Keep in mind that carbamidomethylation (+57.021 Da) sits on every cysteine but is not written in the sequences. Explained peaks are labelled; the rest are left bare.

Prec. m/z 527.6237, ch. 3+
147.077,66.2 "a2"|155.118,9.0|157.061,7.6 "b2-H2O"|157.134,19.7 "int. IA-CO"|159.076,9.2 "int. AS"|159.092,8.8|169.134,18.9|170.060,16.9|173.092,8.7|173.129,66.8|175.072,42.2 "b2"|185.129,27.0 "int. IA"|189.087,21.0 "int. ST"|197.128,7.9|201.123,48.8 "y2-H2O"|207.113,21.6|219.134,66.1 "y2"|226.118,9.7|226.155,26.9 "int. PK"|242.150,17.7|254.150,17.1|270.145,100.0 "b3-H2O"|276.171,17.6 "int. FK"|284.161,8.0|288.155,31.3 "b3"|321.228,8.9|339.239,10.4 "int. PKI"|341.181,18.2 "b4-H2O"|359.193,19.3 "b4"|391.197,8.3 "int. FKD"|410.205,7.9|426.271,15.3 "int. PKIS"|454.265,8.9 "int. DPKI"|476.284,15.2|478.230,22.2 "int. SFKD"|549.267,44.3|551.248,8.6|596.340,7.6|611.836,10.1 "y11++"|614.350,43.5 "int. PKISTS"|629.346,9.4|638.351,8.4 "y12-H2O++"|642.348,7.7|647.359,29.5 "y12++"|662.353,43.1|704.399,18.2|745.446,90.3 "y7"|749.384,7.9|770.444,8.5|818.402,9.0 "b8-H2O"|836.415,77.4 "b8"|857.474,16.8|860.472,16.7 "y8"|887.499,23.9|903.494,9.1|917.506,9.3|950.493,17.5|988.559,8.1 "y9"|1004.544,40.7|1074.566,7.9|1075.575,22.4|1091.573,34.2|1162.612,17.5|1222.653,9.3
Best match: SSIASFKDPKISTSL
P(correct): 99%
Runners-up: none found
Mods: none; Chemical formula: C70H117N17O24; Calculated monoisotopic mass: 1579.8457 Da; Error: +2.2 ppm; Organism: Mus musculus; Observed mass: 1579.849 Da

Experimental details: There was no protease digestion in this experiment. What were the spectra measured on? Q Exactive.